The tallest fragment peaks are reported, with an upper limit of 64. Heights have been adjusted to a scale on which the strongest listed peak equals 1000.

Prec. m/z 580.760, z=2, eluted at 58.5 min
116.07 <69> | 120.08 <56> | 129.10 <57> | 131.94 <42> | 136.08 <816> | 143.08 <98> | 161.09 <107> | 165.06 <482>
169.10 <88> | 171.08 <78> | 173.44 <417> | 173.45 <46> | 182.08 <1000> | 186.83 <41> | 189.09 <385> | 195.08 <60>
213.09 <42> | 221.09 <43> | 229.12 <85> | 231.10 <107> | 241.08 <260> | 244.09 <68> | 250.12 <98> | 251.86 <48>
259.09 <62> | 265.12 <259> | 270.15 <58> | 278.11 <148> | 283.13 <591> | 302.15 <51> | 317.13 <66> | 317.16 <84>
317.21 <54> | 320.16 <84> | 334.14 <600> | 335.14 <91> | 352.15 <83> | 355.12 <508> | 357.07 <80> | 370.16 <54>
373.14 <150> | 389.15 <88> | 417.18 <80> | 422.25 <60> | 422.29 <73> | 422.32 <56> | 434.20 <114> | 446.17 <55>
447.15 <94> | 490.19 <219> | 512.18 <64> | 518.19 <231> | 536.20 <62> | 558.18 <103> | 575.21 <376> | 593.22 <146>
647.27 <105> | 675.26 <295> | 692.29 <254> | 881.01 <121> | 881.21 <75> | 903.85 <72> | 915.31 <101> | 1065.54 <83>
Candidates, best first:
* EENYGVVSTY: 0.99
Modifications: none; Chemical formula: C51H73N11O20; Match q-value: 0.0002; Protein: Ataxin-2 (ATXN2, Q99700); Protein positions: 406-415; Species: Homo sapiens
Peaks accounted for:
m/z 136.08: immonium Y
m/z 161.09: int(ST-CO)
m/z 171.08: int(ST-H2O)
m/z 182.08: y1+
m/z 189.09: int(ST)
m/z 221.09: int(YG)
m/z 231.10: a2+
m/z 241.08: b2-H2O+
m/z 244.09: int(EN)
m/z 250.12: int(NY-CO)
m/z 259.09: b2+
m/z 265.12: y2-H2O+
m/z 278.11: int(NY)
m/z 283.13: y2+
m/z 320.16: int(YGV)
m/z 335.14: int(NYG)
m/z 352.15: y3-H2O+
m/z 355.12: b3-H2O+
m/z 370.16: y3+
m/z 373.14: b3+
m/z 434.20: int(NYGV)
m/z 518.19: b4-H2O+
m/z 536.20: b4+
m/z 575.21: b5-H2O+
m/z 593.22: b5+
m/z 675.26: b6-NH3+
m/z 692.29: b6+

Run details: Sample species: Homo sapiens. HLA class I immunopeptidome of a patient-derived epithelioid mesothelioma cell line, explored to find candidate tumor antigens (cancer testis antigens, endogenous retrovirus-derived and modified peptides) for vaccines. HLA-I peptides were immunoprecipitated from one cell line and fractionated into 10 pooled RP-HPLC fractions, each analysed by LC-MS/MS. The peptides under study were measured in the absence of a protease digestion step. Which instrument? Orbitrap Fusion.